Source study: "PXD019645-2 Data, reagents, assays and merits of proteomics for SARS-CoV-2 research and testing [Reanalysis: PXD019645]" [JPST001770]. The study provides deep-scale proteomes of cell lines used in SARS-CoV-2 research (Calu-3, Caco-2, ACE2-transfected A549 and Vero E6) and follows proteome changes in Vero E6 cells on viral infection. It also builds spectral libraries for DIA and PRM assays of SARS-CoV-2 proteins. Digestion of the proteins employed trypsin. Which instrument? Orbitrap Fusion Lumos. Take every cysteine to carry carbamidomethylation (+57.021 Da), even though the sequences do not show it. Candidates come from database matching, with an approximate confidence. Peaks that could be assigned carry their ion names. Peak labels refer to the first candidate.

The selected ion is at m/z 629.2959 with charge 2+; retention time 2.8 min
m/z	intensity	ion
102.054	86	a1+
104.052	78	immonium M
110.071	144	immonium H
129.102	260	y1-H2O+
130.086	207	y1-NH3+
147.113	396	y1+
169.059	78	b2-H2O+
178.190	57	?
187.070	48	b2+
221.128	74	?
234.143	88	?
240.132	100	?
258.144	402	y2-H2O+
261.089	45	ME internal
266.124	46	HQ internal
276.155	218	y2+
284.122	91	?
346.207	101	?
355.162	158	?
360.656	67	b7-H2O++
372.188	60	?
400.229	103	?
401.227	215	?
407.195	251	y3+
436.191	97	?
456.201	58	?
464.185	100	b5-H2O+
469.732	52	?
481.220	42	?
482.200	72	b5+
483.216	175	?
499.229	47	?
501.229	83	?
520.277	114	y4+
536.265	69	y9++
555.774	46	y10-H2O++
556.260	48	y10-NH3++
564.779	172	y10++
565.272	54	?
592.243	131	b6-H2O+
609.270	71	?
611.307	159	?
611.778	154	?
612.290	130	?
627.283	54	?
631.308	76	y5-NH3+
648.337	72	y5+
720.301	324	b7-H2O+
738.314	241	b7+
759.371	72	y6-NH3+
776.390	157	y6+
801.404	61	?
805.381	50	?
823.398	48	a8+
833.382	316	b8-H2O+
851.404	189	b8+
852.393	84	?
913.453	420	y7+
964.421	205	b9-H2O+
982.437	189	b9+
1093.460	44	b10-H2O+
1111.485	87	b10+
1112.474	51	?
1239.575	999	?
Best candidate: EGGTHQQLMEK (near certain, 99%)
Modifications: none; Formula: C51H84N16O19S; Matched intensity: 61%; Observed mass: 1256.577 Da; Order not shown by the fragments: G3-T4